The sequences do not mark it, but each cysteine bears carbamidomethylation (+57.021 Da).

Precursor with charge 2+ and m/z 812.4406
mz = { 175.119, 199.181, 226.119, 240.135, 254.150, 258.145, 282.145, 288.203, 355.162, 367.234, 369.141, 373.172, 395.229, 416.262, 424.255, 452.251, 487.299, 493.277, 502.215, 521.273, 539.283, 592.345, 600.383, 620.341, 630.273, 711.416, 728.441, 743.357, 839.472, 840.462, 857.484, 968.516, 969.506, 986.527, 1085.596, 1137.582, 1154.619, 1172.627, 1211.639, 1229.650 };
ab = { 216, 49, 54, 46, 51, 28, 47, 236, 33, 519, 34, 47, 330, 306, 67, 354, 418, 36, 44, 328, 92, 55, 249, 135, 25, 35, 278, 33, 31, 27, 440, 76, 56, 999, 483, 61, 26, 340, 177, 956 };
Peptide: (pyro)-QGLIGSVEEQLAQLR
Confidence: near certain, 99%
Modifications: cyclisation to pyroglutamate on the N-terminus; Share of listed intensity explained: 95%; Cleavages seen: 12 of 14; Stretches of unproven order: Q1-L3
Interpreted peaks: y(8) = 986.53 | y(11) = 1229.65 | a(4) = 367.23 | y(9) = 1085.60 | y(7) = 857.48 | y(4) = 487.30 | b(5) = 452.25 | y(10) = 1172.63 | b(4) = 395.23 | b(6)-H2O = 521.27 | y(3) = 416.26 | y(6) = 728.44 | y(5) = 600.38 | y(2) = 288.20 | y(1) = 175.12 | y(11)-H2O = 1211.64 | b(7)-H2O = 620.34 | b(6) = 539.28 | y(8)-H2O = 968.52 | a(5) = 424.26 | b(11) = 1137.58 | y(8)-NH3 = 969.51 | a(3) = 254.15 | internal GSVE = 373.17 | b(3) = 282.15 | internal IGS-H2O = 240.14 | y(6)-NH3 = 711.42 | y(7)-H2O = 839.47 | internal IGS = 258.15 | y(7)-NH3 = 840.46 | y(10)-H2O = 1154.62

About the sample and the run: The sample was obtained from Homo sapiens. Sample conditions: material: stimulated saliva; extract: LysC and trypsin digest; method: nano-LC C18 reversed phase, Q Exactive HF, top12 DDA HCD. Which fragmentation method? HCD.